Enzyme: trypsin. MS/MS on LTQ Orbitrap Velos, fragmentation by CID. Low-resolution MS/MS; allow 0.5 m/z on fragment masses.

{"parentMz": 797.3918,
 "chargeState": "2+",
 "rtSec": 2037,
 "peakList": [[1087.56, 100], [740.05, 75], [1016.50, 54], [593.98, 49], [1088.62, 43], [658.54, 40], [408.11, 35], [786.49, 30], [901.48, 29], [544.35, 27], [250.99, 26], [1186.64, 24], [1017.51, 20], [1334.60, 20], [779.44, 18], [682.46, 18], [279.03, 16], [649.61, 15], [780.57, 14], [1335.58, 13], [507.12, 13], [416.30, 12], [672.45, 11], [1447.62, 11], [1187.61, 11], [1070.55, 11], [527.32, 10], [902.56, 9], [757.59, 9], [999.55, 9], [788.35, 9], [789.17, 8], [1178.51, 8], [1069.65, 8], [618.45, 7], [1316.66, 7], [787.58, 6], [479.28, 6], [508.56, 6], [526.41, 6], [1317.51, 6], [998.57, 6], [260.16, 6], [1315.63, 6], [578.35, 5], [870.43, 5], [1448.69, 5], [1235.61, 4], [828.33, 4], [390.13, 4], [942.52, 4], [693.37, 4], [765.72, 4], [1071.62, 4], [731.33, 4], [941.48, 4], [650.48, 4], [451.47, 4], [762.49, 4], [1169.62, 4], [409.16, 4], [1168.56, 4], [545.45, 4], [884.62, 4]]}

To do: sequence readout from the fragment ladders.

Given a precursor m/z of 797.3918 and a charge of 2+, the neutral mass equals 1592.769 Da.

The y-ion series, read from the C-terminus, with a start of 19.018 (water plus a proton):
y2 260.16: +241.14 = a gap that may be K/Q + L/I (this step gives no order)
y? 416.30: +156.14 = a gap that may be R, or G + V (this step gives no order)
y? 544.35: +128.05 = K/Q
y? 672.45: +128.10 = K/Q
y? 786.49: +114.04 = N
y? 901.48: +114.99 = D
y? 1016.50: +115.02 = D
y? 1087.56: +71.06 = A
y? 1186.64: +99.08 = V
y? 1315.63: +128.99 = E
Spacing between the final y ion and MH+: 278.15 = a gap that may be D + Y, or F + M, or M + M(+15.99) (this step gives no order)

Take a proton (1.007) as the start and read the b series from the N-terminus:
b2 279.03: +278.02 = a gap that may be D + Y, or F + M, or M + M(+15.99) (this step gives no order)
b3 408.11: +129.08 = E
b4 507.12: +99.01 = V
b5 578.35: +71.23 = A
b6 693.37: +115.02 = D
b? 1178.51: +485.14 = a stretch that the mass alone does not identify
b? 1235.61: +57.10 = G
b? 1334.60: +98.99 = V
b? 1447.62: +113.02 = L/I
(MH+ - H2O) less the final b ion: 128.15 = K/Q

The steps fix <gap 278.02>EVADDN(K/Q)(K/Q)GVL(K/Q), where a mass stands for residues that they leave open. Each L may be isoleucine.

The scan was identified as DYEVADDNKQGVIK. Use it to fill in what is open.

DY weighs 278.090, for the gap of 278.02.
Total: 1592.768 Da calculated, 1592.769 Da from the precursor.

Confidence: confident, 99%
Ions assigned:
| m/z | ion |
|---|---|
| 250.99 | a2 |
| 260.16 | y2 |
| 279.03 | b2 |
| 390.13 | b3-18 |
| 408.11 | b3 |
| 409.16 | b3 isotope |
| 416.30 | y4 |
| 451.47 | y8^2 |
| 479.28 | a4 |
| 507.12 | b4 |
| 526.41 | y5-18 |
| 527.32 | y5-17 |
| 544.35 | y5 |
| 545.45 | y5 isotope |
| 578.35 | b5 |
| 593.98 | y11^2 |
| 658.54 | y12^2 |
| 672.45 | y6 |
| 693.37 | b6 |
| 740.05 | y13^2 |
| 786.49 | y7 |
| 787.58 | y7 isotope |
| 788.35 | parent-18^2 |
| 884.62 | y8-17 |
| 901.48 | y8 |
| 902.56 | y8 isotope |
| 998.57 | y9-18 |
| 999.55 | y9-17 |
| 1016.50 | y9 |
| 1017.51 | y9 isotope |
| 1069.65 | y10-18 |
| 1070.55 | y10-17 |
| 1071.62 | y10-17 isotope |
| 1087.56 | y10 |
| 1088.62 | y10 isotope |
| 1168.56 | y11-18 |
| 1169.62 | y11-17 |
| 1178.51 | b10 |
| 1186.64 | y11 |
| 1187.61 | y11 isotope |
| 1235.61 | b11 |
| 1315.63 | y12 |
| 1316.66 | b12-18 |
| 1334.60 | b12 |
| 1335.58 | b12 isotope |
| 1447.62 | b13 |
| 1448.69 | b13 isotope |